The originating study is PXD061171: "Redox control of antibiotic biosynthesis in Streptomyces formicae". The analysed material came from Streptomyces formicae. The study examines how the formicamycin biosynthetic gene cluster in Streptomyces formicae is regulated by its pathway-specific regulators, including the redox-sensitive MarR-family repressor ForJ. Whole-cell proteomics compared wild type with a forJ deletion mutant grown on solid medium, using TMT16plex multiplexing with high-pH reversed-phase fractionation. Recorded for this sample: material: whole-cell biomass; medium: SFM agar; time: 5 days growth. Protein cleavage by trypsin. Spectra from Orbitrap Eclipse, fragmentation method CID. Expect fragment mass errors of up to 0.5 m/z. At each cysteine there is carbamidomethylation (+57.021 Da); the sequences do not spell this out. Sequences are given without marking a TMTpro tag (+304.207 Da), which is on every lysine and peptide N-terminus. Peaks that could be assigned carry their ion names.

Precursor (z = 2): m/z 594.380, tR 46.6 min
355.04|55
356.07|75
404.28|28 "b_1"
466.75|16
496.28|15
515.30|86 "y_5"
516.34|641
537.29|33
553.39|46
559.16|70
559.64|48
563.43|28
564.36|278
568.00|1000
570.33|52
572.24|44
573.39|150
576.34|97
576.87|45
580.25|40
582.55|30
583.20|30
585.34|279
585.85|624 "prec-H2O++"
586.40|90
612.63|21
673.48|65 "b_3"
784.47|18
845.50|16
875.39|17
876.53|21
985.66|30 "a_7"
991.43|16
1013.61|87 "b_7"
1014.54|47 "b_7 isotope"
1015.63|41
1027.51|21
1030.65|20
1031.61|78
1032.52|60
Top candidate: VLRPGSVR
Assignment confidence: high
Modified residues: only the fixed ones | Chemical formula: C46[13C]7H95N15[15N]2O13 | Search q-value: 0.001 | Protein's organism: Streptomyces formicae | Order not fixed by the main ion series: L2-R3, P4-V7